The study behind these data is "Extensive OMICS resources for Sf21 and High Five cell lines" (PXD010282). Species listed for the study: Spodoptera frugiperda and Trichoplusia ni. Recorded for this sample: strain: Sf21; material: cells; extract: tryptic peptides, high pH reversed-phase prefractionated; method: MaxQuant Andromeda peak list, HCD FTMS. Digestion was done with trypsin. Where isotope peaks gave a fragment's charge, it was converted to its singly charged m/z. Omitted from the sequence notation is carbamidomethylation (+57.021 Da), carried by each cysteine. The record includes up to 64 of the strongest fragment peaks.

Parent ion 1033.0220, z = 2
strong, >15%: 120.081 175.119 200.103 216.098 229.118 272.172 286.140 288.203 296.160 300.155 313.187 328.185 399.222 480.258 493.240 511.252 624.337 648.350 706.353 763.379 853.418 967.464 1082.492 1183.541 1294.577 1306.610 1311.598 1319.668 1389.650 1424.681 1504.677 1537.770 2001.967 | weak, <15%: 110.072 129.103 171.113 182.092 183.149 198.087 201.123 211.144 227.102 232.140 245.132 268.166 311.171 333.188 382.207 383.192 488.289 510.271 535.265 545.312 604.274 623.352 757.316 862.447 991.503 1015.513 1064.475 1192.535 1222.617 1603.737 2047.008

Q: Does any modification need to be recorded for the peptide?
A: Yes. Modification entry: deamidation on N10.

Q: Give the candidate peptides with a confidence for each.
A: QALSQLLQTN(deam)NFPEFTGR
Chance of being right: 0.98

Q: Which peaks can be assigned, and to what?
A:
immonium F 120.08
y1 175.12
b2-H2O 182.09
internal-SQ-H2O 198.09
b2 200.10
internal-LS 201.12
internal-SQ 216.10
internal-PE 227.10
y2 232.14
b3-NH3 296.16
b3 313.19
y3 333.19
b4-H2O 382.21
b4-NH3 383.19
y4 480.26
b5-H2O 510.27
b5-NH3 511.25
b6-H2O 623.35
b6-NH3 624.34
y6 706.35
y7 853.42
y8 967.46
y9-H2O 1064.48
y9 1082.49
y10 1183.54
y11-NH3 1294.58
y11 1311.60
y12 1424.68
y13 1537.77

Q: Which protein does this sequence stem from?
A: glutamate synthase (NADH) (LOC118262156, A0A9R0EEA1, Spodoptera frugiperda), residues 1629 to 1646; number of other genes with the same peptide: 1.

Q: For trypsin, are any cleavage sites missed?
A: None.

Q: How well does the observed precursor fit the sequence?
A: Compared with the calculated m/z (1033.0211), the error amounts to +0.9 ppm.